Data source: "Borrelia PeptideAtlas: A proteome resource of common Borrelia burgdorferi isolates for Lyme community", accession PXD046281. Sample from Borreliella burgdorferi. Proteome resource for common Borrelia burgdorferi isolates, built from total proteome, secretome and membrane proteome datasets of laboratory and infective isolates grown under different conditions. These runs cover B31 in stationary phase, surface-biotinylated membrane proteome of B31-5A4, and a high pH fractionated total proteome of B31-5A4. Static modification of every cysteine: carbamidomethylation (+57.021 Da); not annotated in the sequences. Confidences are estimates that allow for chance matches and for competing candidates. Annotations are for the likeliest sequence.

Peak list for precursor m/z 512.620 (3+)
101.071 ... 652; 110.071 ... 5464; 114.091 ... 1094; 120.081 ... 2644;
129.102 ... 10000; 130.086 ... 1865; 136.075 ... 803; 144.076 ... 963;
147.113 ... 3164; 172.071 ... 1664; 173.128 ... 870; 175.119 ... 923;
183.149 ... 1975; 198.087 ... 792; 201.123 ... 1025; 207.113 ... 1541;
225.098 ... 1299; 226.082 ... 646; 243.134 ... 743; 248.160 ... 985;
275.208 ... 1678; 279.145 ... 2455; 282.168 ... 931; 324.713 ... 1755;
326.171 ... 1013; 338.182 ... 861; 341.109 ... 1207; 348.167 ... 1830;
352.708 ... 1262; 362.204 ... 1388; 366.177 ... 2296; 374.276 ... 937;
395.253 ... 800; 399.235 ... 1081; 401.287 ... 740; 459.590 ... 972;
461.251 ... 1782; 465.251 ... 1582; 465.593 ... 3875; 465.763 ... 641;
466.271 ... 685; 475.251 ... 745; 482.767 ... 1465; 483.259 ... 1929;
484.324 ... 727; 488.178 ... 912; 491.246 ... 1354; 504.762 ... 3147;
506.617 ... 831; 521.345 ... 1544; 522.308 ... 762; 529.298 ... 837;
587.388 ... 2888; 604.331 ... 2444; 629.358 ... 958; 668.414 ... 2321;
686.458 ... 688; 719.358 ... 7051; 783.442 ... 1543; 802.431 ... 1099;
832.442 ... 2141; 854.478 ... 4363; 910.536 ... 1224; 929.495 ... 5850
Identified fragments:
m/z 147.113: y1+
m/z 248.160: y2+
m/z 362.204: y3+
m/z 491.246: y4+
m/z 604.331: y5+
m/z 719.358: y6+
m/z 832.442: y7+
m/z 929.495: y8+
m/z 465.251: y8++
m/z 529.298: y9++
m/z 629.358: y11++
m/z 465.593: y12+++
m/z 279.145: b2+
m/z 366.177: b3+
m/z 352.708: b6++
m/z 129.102: y1-H2O+
m/z 130.086: y1-NH3+
m/z 348.167: b3-H2O+
m/z 461.251: b4-H2O+
m/z 114.091: a1+
m/z 338.182: a3+
m/z 506.617: precursor-H2O+++
m/z 173.128: SI-CO internal
m/z 201.123: SI internal
m/z 225.098: HS internal
m/z 243.134: LE internal
m/z 326.171: PID internal
m/z 466.271: HSIK internal
m/z 110.071: imm. H
First choice: [+42.0106]-VHSIKPIDLENTK (firm, 99%)
PTMs: acetylation on the N-terminus; Formula: C68H114N18O22; Matched intensity: 58%; Bond coverage: 12 of 12; Measured neutral mass: 1534.838 Da